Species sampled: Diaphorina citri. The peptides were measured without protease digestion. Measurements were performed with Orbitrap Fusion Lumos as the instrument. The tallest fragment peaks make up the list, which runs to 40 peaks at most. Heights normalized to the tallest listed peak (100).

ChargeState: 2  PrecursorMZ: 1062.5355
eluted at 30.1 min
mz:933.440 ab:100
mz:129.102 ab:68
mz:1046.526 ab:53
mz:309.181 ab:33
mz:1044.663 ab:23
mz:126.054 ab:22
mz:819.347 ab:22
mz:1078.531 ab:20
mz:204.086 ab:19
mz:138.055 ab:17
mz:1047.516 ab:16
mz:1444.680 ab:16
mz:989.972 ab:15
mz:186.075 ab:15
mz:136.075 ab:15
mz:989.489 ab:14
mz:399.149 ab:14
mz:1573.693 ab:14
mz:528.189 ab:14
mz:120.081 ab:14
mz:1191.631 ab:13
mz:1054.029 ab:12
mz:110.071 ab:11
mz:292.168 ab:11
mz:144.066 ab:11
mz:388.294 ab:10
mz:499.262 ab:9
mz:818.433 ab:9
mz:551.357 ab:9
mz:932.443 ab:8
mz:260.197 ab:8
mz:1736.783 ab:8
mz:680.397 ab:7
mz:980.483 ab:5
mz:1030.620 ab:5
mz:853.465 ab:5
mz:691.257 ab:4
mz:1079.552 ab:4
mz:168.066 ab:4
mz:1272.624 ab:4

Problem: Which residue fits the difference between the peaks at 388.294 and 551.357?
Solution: The interval measures 163.063 and matches tyrosine (Y), residue mass 163.063.

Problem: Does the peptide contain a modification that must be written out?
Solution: No reportable modification.

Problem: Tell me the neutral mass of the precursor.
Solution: The neutral mass is 2123.056 Da, from (m/z − 1.00728) × 2.

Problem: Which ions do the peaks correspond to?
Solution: y2 +LK 260.197, y3 +K 388.294, y4 +Y 551.357, y5 +E 680.397, y9 1078.531, y10 +I 1191.631, b5 499.262, b9 933.440, b10 +I 1046.526, b12 +PE 1272.624, b14 +GD 1444.680, b15 +E 1573.693, b16 +Y 1736.783, b18 2+ +KL 989.489, y1-H2O 129.102, b18-H2O 2+ 980.483, parent-NH3 2+ 1054.029, int YK 292.168, int PEGD 399.149, int PEGDEY 691.257, immonium Y 136.075

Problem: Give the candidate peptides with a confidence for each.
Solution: {"GAVDRGYVDIPEGDEYKLK": 0.99}

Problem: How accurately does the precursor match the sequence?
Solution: Theory gives m/z 1062.5340; the error is then +1.4 ppm.